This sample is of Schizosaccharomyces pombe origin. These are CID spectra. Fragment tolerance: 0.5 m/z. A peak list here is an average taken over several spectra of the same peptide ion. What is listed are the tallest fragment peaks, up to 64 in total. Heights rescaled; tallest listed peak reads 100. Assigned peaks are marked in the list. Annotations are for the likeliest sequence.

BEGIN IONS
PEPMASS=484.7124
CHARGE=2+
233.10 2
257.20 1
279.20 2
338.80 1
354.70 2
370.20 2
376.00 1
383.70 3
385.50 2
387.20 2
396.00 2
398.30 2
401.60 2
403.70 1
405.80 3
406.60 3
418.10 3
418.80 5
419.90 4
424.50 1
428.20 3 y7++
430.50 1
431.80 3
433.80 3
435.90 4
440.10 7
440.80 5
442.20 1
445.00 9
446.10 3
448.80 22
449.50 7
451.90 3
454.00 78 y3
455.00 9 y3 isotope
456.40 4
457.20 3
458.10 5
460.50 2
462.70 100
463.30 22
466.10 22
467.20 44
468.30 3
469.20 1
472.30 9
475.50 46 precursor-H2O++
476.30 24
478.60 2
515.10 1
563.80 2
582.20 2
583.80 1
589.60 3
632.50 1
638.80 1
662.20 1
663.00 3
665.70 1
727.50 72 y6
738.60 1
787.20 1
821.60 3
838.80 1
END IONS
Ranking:
1) IQGSEM[+15.9949]C[+57.0215]K [0.80]